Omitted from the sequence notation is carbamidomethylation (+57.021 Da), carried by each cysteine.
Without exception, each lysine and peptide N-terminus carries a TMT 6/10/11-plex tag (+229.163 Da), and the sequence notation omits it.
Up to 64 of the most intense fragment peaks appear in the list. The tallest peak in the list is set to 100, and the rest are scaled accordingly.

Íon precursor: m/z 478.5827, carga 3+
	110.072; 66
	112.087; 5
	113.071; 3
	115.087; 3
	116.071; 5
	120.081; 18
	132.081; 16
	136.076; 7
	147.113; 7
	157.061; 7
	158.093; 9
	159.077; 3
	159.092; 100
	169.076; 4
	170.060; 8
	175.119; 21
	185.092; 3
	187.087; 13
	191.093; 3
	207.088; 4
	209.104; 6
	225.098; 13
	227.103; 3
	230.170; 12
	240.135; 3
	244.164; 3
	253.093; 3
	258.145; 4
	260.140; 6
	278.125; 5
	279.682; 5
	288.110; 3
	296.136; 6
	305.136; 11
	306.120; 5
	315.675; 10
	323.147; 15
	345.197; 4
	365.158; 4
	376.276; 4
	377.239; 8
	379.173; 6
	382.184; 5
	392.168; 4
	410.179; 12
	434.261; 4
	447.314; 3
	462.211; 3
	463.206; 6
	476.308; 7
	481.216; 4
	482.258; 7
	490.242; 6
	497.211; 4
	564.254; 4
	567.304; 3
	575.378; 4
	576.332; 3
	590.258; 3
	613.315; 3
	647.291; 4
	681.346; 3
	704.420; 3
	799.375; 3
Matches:
1. REDQSVWER (probable)
PTMs: only the fixed ones | Calculated mass: 1432.7262 Da | Measured neutral mass: 1432.726 Da | Order not shown by the fragments: R1-D3, Q4-V6, W7-E8
Annotated peaks: imm. W at 159.092; y1 at 175.119; tag ion at 230.170; b3^2 at 315.675; y1-17 at 158.093; y3 at 490.242; imm. R-17 at 112.087; b3-17 at 613.315

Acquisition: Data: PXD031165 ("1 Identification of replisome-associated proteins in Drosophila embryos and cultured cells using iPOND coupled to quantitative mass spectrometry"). Taxonomy: Drosophila melanogaster. Enzyme: trypsin. Spectra were acquired by HCD fragmentation.